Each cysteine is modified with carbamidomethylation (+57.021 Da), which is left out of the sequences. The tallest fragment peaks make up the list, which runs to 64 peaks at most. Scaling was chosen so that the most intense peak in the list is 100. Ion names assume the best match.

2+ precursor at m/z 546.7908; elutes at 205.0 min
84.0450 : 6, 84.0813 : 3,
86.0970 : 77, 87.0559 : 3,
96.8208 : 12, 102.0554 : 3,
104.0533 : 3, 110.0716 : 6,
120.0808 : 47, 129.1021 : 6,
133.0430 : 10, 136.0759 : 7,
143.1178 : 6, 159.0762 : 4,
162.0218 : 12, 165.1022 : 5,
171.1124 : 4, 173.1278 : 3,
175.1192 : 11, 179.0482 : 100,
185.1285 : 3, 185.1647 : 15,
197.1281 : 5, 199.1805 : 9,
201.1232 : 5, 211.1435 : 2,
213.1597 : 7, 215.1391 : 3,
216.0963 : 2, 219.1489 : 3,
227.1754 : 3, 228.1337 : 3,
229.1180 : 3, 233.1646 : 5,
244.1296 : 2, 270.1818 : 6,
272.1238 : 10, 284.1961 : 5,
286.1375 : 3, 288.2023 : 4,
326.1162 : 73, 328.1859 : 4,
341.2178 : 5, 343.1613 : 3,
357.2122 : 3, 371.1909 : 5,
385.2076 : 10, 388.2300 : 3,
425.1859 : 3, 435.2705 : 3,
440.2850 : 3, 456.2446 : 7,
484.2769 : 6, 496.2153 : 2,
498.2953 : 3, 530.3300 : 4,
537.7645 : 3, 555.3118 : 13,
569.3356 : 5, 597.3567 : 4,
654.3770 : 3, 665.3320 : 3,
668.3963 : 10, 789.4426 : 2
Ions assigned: 179.0482 -> y1; 326.1162 -> y2; 425.1859 -> y3; 213.1597 -> b2; 328.1859 -> b3; 385.2076 -> b4; 484.2769 -> b5; 597.3567 -> b6; 668.3963 -> b7; 185.1647 -> a2; 357.2122 -> a4; 143.1178 -> internal AV-28; 171.1124 -> internal AV; 185.1285 -> internal IA; 201.1232 -> internal LD-28; 229.1180 -> internal LD; 270.1818 -> internal GVI; 272.1238 -> internal DGV; 284.1961 -> internal VIA; 286.1375 -> internal LDG; 341.2178 -> internal GVIA; 86.0970 -> imm. L/I; 120.0808 -> imm. F; 133.0430 -> imm. C(cam)
Rank 1: VLDGVIAVFC
Match confidence: 99%
Close rivals: nothing close
Modified residues: only the fixed ones; Molecular formula: C50H81N11O14S; Mass error: -1.3 ppm; Intensity explained: 70%; Peptide ends: one end was not made by the enzyme; Order taken from the database: V1-L2

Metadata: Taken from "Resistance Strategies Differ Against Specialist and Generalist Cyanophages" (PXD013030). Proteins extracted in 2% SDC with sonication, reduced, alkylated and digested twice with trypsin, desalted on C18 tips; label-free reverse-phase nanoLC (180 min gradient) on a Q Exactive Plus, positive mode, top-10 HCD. Sample conditions: organism: Synechococcus; treatment: uninfected. Protease used: trypsin. Which fragmentation method? HCD.